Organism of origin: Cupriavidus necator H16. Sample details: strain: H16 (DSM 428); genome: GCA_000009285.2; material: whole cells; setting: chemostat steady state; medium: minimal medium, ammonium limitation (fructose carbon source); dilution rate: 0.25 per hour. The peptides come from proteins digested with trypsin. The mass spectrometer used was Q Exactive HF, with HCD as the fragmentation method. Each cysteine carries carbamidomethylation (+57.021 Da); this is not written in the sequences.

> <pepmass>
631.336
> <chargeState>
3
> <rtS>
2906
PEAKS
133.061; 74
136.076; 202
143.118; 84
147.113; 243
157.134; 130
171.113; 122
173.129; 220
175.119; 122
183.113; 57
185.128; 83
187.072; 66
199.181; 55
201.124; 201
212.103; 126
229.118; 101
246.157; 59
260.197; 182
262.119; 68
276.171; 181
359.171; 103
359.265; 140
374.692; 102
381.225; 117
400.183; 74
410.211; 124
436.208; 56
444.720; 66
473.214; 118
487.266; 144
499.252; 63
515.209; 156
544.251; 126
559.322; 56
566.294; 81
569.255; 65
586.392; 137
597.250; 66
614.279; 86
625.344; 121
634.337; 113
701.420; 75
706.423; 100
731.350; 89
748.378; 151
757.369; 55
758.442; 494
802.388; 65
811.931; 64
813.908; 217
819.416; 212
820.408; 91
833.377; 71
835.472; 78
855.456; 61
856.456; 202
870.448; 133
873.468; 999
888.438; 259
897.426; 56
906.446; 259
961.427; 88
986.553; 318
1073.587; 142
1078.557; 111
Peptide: KFPNFNASLDGDNLVLK (confidence 0.99)
Theoretical neutral mass: 1890.9840 Da
Intensity explained: 65%
Bonds covered: 13 of 16
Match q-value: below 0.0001
Measured neutral mass: 1890.986 Da
Stretches of unproven order: K1-F2, P3-N4, N13-L14
Annotation: 147.113 = y1, 260.197 = y2, 359.265 = y3, 586.392 = y5, 701.420 = y6, 758.442 = y7, 873.468 = y8, 986.553 = y9, 1073.587 = y10, 276.171 = b2, 487.266 = b4, 634.337 = b5, 748.378 = b6, 374.692 = b6²⁺, 819.416 = b7, 410.211 = b7²⁺, 906.446 = b8, 855.456 = y8-H2O, 731.350 = b6-NH3, 802.388 = b7-NH3, 888.438 = b8-H2O, 444.720 = b8-H2O²⁺, 173.129 = int. SL-CO, 183.113 = int. SL-H2O, 201.124 = int. SL, 212.103 = int. PN, 229.118 = int. LD, 262.119 = int. NF, 359.171 = int. FPN, 400.183 = int. GDNL, 473.214 = int. PNFN, 544.251 = int. PNFNA